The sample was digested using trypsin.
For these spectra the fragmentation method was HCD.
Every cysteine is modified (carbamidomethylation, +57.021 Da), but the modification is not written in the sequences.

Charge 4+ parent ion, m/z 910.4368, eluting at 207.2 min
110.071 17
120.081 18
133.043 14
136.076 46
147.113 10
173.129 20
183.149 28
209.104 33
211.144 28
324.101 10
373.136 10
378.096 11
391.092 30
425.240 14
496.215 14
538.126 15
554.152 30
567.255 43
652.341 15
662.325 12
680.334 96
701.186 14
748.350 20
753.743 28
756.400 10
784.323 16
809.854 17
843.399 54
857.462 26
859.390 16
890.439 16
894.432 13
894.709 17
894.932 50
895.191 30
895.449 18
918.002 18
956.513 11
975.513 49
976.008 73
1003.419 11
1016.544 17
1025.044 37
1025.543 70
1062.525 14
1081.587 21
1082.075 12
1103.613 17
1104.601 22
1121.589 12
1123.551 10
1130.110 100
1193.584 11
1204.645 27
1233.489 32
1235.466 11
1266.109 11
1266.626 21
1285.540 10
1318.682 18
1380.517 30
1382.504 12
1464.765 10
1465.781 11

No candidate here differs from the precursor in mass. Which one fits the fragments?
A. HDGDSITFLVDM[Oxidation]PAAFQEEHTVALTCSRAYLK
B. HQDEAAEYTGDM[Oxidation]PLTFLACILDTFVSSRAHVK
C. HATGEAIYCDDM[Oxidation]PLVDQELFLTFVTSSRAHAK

The peptide is HATGEAIYCDDM[Oxidation]PLVDQELFLTFVTSSRAHAK (C). The counts of b and y ions that match are 3 for A, 1 for B and 20 for C.

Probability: 0.99
Fragment annotation: 1130.110 -> y20++; 680.334 -> b7+; 976.008 -> y17++ isotope; 1025.543 -> y18++ isotope; 843.399 -> b8+; 975.513 -> y17++; 136.076 -> Y immonium; 567.255 -> b6+; 1025.044 -> y18++; 209.104 -> b2+; 1233.489 -> b11+; 391.092 -> CDD internal; 1380.517 -> b12+; 554.152 -> YCDD internal; 753.743 -> y20+++; 211.144 -> PL internal; 183.149 -> PL-CO internal; 1204.645 -> y11+; 857.462 -> y8+; 1081.587 -> y19++; 120.081 -> F immonium; 918.002 -> y16++; 110.071 -> H immonium; 1016.544 -> y18-NH3++; 1103.613 -> y10+; 652.341 -> y6-NH3+; 538.126 -> CDDM[Oxidation] internal; 425.240 -> PLVD internal; 496.215 -> b5+; 133.043 -> C(cam) immonium; 894.432 -> p-CH4SO++++; 1121.589 -> y20-NH3++; 662.325 -> b7-H2O+; 378.096 -> DDM[Oxidation] internal; 1003.419 -> b9+; 956.513 -> y9+; 147.113 -> y1+; 756.400 -> y7+; 373.136 -> DQE internal; 324.101 -> YC internal